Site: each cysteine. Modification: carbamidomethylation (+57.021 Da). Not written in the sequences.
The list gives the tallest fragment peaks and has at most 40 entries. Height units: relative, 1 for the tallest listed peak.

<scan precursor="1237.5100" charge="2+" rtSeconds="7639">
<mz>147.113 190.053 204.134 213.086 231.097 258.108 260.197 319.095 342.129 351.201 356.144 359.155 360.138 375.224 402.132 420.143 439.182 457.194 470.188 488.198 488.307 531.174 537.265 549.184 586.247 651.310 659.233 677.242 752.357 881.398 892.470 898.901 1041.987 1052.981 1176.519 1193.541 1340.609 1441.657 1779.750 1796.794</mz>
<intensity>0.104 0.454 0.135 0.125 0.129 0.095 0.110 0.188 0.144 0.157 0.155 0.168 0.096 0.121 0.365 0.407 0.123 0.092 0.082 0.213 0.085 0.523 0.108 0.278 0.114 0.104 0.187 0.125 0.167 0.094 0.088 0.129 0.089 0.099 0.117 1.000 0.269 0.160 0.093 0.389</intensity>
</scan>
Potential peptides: {"(carb)-M(ox)ETEQPEETFPNTETNGEFGK": "90%"}
Modifications: carbamylation on the N-terminus and oxidation on M1
Formula: C103H152N26O43S
Share of listed intensity explained: 49%
Backbone bonds with an ion: 11 of 20
Organism: Homo sapiens
Observed mass: 2473.005 Da
Order not fixed by the main ion series: M1-Q5, P6-E8, P11-T13, G17-E18
Matched peaks: 147.11 y1 | 204.13 y2 | 342.13 int(ETE-H2O) | 351.20 y3 | 356.14 int(PEE) | 359.16 int(TEQ) | 360.14 int(ETE) | 457.19 int(PEET) | 488.20 int(ETEQ) | 537.27 y5 | 651.31 y6 | 752.36 y7 | 881.40 y8 | 898.90 y16++ | 1176.52 y11-NH3 | 1193.54 y11 | 1340.61 y12 | 1441.66 y13 | 1796.79 y16

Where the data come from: Species of origin: Homo sapiens. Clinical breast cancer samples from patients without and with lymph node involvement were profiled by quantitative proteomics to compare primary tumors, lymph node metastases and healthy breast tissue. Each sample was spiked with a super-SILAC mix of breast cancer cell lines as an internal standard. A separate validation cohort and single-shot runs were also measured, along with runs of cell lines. Proteins were cut into peptides with trypsin. Fragmentation method: HCD.